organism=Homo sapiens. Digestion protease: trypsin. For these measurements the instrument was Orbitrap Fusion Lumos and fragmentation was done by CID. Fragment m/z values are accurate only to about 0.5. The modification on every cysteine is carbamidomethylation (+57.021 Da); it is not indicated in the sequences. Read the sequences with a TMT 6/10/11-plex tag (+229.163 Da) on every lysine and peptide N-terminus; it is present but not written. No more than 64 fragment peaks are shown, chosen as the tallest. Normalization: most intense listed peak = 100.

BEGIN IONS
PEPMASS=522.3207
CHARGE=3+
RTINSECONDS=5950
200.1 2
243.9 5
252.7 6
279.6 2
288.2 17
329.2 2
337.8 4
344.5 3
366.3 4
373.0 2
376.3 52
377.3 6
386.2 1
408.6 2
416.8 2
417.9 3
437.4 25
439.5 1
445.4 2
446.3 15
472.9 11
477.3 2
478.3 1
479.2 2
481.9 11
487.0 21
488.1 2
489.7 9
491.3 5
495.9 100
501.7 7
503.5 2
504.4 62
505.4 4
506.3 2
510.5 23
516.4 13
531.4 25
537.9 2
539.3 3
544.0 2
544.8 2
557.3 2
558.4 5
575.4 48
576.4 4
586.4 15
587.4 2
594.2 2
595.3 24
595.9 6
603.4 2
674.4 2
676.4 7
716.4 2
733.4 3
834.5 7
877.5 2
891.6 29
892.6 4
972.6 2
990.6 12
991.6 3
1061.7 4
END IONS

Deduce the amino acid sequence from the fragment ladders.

Neutral precursor mass: 1563.940 Da, from m/z 522.3207 at charge 3+.

The y ions, taken from the C-terminus, build up from water plus a proton (19.018):
y1 376.3: +357.3 = K(+229.16)
y2 504.4: +128.1 = Q
y3 575.4: +71.0 = A
y4 674.4: +99.0 = V
How far from the last y ion to MH+? 890.5 = residues not identified by this step

Reading the b ions from the N-terminus, with a proton (1.007) as the start:
b? 676.4: +675.4 = residues not identified by this step
b? 733.4: +57.0 = G
b? 834.5: +101.1 = T
b? 891.6: +57.1 = G
b? 990.6: +99.0 = V
b? 1061.7: +71.1 = A
Delta mass, final b ion to full peptide (MH+ minus water): 485.2 = possibly K(+229.16) + Q (order not shown)

That gives (675.4 Da)GTGVAQK; these steps do not settle the rest.

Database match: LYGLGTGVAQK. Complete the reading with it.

675.4: [+229.1629]-LYGL, 675.416 by calculation
Calculated mass 1563.939 Da; observed 1563.940 Da.

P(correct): 99%
Peak annotations:
376.3: y1
504.4: y2
252.7: y2++
575.4: y3
288.2: y3++
674.4: y4
337.8: y4++
366.3: y5++
445.4: y7++
676.4: b4
733.4: b5
834.5: b6
417.9: b6++
891.6: b7
446.3: b7++
990.6: b8
495.9: b8++
1061.7: b9
531.4: b9++
595.3: b10++
558.4: y3-NH3
437.4: b7-H2O++
487.0: b8-H2O++
586.4: b10-H2O++
516.4: prec-H2O+++
377.3: y1 M+1
505.4: y2 M+1
576.4: y3 M+1
892.6: b7 M+1
991.6: b8 M+1